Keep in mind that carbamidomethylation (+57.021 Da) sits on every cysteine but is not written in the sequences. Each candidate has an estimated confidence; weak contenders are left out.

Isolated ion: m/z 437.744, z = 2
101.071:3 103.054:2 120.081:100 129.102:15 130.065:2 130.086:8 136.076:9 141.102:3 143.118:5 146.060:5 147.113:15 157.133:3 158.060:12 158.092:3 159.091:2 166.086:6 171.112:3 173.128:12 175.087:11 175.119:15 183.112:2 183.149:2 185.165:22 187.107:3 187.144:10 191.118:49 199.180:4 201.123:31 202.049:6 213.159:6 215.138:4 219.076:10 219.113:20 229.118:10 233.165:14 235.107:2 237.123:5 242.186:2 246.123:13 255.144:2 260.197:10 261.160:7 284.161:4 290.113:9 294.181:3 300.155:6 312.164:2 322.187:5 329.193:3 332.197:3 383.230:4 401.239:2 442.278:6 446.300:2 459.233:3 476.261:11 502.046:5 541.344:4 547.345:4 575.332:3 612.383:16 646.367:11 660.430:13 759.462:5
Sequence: N[Deamidated]LAVTDIK (likely)
Precursor neutral mass: 873.473 Da
Fragment assignments:
mz,ion
147.113,y1
260.197,y2
575.332,y5
646.367,y6
759.462,y7
229.118,b2
300.155,b3
129.102,y1-18
130.086,y1-17
242.186,y2-18
201.123,a2

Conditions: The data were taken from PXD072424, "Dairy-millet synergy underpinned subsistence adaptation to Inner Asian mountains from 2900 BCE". Organism: Homo sapiens. Sample conditions: material: dental calculus; extract: EDTA demineralization, FASP tryptic digest. The sample was digested using trypsin. Acquisition was done on Q Exactive HF.